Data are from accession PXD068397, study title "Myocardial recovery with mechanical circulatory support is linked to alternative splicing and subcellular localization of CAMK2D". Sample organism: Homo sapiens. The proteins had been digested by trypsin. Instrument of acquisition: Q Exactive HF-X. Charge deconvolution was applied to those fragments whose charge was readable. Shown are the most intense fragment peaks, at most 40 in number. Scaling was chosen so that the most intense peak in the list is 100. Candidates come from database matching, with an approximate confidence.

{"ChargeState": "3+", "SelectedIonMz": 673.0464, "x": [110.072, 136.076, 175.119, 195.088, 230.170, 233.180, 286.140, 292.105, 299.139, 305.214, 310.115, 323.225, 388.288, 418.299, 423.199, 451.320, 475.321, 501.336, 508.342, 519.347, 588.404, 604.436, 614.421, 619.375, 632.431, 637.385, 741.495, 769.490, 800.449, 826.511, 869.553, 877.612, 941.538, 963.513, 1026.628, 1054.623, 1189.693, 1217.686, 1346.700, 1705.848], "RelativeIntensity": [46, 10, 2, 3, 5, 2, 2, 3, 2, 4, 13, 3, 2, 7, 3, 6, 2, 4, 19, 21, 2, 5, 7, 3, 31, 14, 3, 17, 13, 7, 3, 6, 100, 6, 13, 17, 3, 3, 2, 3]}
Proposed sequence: [+304.2071]-LTIHGDLYYEGK[+304.2071], 0.99
Monoisotopic mass: 2016.1177 Da; Precursor error: -0.2 ppm; Share of listed intensity explained: 91%; Backbone bonds with an ion: 11 of 11; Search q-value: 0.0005; Neutral mass: 2016.117 Da; Order taken from the database: none
Marked peaks:
H immonium: 110.072
Y immonium: 136.076
int. HG: 195.088
int. GDL: 286.140
cleaved tag: 305.214
int. HGD: 310.115
b(1): 418.299
int. IHGD: 423.199
y(1): 451.320
b(2)-H2O: 501.336
y(2): 508.342
b(2): 519.347
a(3): 604.436
b(3)-H2O: 614.421
y(3)-H2O: 619.375
b(3): 632.431
y(3): 637.385
a(4): 741.495
b(4): 769.490
y(4): 800.449
b(5): 826.511
b(6): 941.538
y(5): 963.513
a(7): 1026.628
b(7): 1054.623
a(8): 1189.693
b(8): 1217.686